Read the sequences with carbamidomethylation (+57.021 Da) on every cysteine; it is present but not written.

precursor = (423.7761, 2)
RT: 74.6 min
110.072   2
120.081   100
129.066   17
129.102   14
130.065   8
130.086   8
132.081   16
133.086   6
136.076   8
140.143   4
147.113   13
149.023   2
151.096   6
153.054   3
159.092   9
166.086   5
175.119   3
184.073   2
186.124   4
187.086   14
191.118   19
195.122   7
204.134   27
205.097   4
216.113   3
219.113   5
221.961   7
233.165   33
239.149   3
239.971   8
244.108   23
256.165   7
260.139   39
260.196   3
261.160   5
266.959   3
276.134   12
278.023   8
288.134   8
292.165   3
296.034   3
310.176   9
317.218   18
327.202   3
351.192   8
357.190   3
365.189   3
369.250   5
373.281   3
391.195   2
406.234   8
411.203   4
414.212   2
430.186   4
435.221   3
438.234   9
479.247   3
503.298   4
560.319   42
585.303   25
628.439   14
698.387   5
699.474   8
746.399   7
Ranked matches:
#1 FAGVVLLK, very strong, 99%
Modified residues: none | Elemental formula: C42H71N9O9 | Error: +0.2 ppm | Explained intensity: 33% | Source protein: F-actin-capping protein subunit beta (A0A0F7SIY7) | Position in protein: 132-139 | Protein's organism: Phaffia rhodozyma | Neutral mass: 845.538 Da | Order not shown by the fragments: none
Identified fragments: 120.081 (F immonium); 129.102 (y1-H2O); 130.086 (y1-NH3); 147.113 (y1); 191.118 (a2); 219.113 (b2); 256.165 (internal GVV); 260.196 (y2); 276.134 (b3); 327.202 (internal AGVV); 357.190 (b4-H2O); 369.250 (internal GVVL); 373.281 (y3); 628.439 (y6); 699.474 (y7)
Apparently also in the isolation window: TWGWIGK, charge 2, m/z 424.23; its peaks: 204.134 (y2); 288.134 (b2); 317.218 (y3); 503.298 (y4); 560.319 (y5); 746.399 (y6)

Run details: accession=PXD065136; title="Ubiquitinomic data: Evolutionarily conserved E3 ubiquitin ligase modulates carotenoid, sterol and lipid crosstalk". Derived from Phaffia rhodozyma. The proteins had been digested by trypsin. Fragmentation by HCD; spectra measured on Q Exactive HF-X.